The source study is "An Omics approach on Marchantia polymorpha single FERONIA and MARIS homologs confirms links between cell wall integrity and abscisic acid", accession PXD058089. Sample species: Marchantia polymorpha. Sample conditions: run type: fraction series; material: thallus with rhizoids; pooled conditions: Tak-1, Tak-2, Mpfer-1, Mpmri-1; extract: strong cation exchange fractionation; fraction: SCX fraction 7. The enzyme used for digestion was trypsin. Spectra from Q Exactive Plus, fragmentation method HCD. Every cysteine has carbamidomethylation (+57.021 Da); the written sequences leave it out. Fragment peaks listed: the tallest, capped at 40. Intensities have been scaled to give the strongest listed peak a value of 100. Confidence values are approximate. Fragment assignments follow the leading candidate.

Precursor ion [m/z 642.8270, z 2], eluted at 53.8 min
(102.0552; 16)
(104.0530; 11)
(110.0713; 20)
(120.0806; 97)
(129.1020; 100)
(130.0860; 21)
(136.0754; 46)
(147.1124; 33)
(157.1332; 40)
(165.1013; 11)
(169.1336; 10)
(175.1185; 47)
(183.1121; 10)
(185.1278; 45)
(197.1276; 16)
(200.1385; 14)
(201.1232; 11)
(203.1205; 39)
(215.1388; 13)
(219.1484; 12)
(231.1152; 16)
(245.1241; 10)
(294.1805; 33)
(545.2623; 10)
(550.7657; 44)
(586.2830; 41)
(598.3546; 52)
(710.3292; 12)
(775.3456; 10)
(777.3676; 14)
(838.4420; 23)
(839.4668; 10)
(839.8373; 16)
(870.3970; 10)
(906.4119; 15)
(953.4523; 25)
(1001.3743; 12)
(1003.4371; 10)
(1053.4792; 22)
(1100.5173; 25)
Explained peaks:
147.1124: y1 +K
294.1805: y2 +F
710.3292: y6
953.4523: y8 +DK
1100.5173: y9 +F
550.7657: y9^2+
586.2830: y10^2+ +A
185.1278: b2 +LA
129.1020: y1-H2O
130.0860: y1-NH3
157.1332: a2
102.0552: imm E
120.0806: imm F
Suggested sequence: LAFDKETGEFK
Conf.: 99%
Alternatives: none found
Chemical formula: C59H89N13O19; Mass error: -0.2 ppm; Matched intensity: 52%